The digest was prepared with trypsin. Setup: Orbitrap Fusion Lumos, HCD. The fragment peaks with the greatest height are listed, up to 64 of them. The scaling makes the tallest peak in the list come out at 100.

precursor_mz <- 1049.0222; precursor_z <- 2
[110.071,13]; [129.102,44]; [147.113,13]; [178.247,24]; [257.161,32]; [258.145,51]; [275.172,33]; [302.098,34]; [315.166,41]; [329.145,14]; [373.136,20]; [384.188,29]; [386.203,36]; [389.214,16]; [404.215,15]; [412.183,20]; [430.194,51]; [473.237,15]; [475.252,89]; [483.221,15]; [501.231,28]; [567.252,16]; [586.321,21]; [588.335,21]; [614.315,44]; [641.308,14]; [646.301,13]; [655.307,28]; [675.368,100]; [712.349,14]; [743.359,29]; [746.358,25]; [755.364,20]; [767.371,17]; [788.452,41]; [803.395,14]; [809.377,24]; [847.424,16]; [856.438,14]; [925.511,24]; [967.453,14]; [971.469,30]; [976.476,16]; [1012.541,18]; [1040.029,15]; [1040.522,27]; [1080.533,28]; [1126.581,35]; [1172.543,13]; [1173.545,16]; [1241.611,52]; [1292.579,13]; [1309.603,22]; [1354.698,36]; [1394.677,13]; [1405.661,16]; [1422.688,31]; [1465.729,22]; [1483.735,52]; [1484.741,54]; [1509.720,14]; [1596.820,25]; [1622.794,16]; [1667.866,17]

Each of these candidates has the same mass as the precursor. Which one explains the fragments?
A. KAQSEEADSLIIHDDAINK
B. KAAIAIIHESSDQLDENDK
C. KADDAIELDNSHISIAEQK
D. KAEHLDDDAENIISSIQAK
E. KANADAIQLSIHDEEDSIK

Answer: C, KADDAIELDNSHISIAEQK.

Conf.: 99%
Peak assignments: 675.368 (y6) | 475.252 (y4) | 1484.741 (y13 iso1) | 1241.611 (y11) | 1483.735 (y13) | 258.145 (y2-NH3) | 430.194 (b4) | 129.102 (y1-H2O) | 614.315 (b6) | 788.452 (y7) | 315.166 (b3) | 386.203 (y3-H2O) | 1354.698 (y12) | 1126.581 (y10) | 302.098 (internal ADD) | 275.172 (y2) | 257.161 (y2-H2O) | 1422.688 (b13) | 971.469 (b9) | 743.359 (b7) | 655.307 (b12^2) | 501.231 (b5) | 1040.522 (prec-NH3^2) | 746.358 (b14-H2O^2) | 1596.820 (y14) | 925.511 (y8) | 1309.603 (b12) | 1465.729 (y13-H2O) | 586.321 (a6) | 588.335 (y5) | 373.136 (internal ADDA) | 412.183 (b4-H2O) | 755.364 (b14^2) | 1012.541 (y9) | 1667.866 (y15) | 1173.545 (b11 iso1) | 847.424 (b16^2) | 1622.794 (b15) | 1405.661 (b13-NH3) | 473.237 (a5) | 1040.029 (prec-H2O^2) | 483.221 (b5-H2O) | 404.215 (y3) | 803.395 (b15-NH3^2) | 967.453 (b18-NH3^2) | 329.145 (internal AEQ) | 1509.720 (b14) | 856.438 (b8) | 1292.579 (b12-NH3) | 1172.543 (b11) | 646.301 (b12-H2O^2) | 110.071 (immonium H) | 147.113 (y1)